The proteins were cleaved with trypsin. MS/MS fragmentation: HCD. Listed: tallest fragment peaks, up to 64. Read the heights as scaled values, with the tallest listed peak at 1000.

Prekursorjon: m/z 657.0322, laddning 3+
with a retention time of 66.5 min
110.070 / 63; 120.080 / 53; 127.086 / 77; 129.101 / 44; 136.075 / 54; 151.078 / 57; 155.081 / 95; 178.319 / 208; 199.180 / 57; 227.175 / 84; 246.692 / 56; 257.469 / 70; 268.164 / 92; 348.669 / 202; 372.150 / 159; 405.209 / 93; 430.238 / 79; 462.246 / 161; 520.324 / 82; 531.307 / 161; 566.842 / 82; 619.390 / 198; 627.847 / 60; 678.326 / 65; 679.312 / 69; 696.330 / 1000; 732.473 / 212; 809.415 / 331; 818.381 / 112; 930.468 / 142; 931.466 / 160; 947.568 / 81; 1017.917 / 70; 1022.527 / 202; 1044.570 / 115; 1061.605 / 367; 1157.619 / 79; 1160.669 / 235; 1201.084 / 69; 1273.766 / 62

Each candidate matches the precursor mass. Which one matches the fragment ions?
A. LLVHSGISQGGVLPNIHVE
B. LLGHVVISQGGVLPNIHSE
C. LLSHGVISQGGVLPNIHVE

Answer: B

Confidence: 99%
Annotated peaks:
y6: 696.330
b11: 1061.605
y7: 809.415
b12: 1160.669
b7: 732.473
y10: 1022.527
y6^2: 348.669
b6: 619.390
b11^2: 531.307
internal-PNIH: 462.246
y3: 372.150
b11-NH3: 1044.570
y7^2: 405.209
b2: 227.175
b5: 520.324
b9: 947.568
y6-NH3: 679.312
y6-H2O: 678.326
imm H: 110.070
b13: 1273.766
a2: 199.180